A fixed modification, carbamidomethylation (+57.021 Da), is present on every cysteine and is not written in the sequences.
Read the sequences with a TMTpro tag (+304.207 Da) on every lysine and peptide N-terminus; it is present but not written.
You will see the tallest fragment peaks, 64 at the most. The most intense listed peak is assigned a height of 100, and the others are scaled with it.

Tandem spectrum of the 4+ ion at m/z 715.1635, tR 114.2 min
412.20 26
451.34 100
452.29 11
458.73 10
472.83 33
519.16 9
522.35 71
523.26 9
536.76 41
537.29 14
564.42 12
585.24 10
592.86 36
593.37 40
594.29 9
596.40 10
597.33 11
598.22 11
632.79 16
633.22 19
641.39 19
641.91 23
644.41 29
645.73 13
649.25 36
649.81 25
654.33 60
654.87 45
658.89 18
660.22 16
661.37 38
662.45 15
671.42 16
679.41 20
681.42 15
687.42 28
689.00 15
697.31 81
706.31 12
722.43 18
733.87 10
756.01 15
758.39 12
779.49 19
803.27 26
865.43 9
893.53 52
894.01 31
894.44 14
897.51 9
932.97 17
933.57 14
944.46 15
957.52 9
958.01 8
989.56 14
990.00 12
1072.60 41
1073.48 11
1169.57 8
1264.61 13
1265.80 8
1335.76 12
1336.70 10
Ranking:
1. LQDPWQPALLDLVALSAEAAK	very likely, 90%
Modified residues: only the fixed ones
Formula: C119[13C]14H215N27[15N]4O37
Explained intensity: 42%
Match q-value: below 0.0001
Organism: Streptomyces formicae
Peaks accounted for:
412.20 26 ?
451.34 100 y1
452.29 11 y1+i
458.73 10 ?
472.83 33 b5^2
519.16 9 ?
522.35 71 y2
523.26 9 y2+i
536.76 41 b6^2
537.29 14 ?
564.42 12 ?
585.24 10 ?
592.86 36 ?
593.37 40 y3
594.29 9 y3+i
596.40 10 ?
597.33 11 ?
598.22 11 ?
632.79 16 ?
633.22 19 ?
641.39 19 ?
641.91 23 ?
644.41 29 ?
645.73 13 ?
649.25 36 ?
649.81 25 ?
654.33 60 ?
654.87 45 ?
658.89 18 ?
660.22 16 ?
661.37 38 b3
662.45 15 b3+i
671.42 16 ?
679.41 20 ?
681.42 15 ?
687.42 28 ?
689.00 15 ?
697.31 81 ?
706.31 12 ?
722.43 18 y4
733.87 10 b10^2
756.01 15 ?
758.39 12 b4
779.49 19 ?
803.27 26 ?
865.43 9 ?
893.53 52 y15^2
894.01 31 ?
894.44 14 ?
897.51 9 b13^2
932.97 17 b14^2
933.57 14 ?
944.46 15 b5
957.52 9 y16^2
958.01 8 ?
989.56 14 b15^2
990.00 12 ?
1072.60 41 b6
1073.48 11 b6+i
1169.57 8 b7
1264.61 13 ?
1265.80 8 ?
1335.76 12 b9-H2O
1336.70 10 ?

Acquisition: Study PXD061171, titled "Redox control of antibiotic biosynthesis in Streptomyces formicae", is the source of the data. Species sampled: Streptomyces formicae. Experimental condition: material: whole-cell biomass; medium: SFM agar; time: 5 days growth. Protease for the digest: trypsin. The measurements used Orbitrap Eclipse as the mass spectrometer and CID for fragmentation. MS2 resolution: low (0.5 m/z tolerance).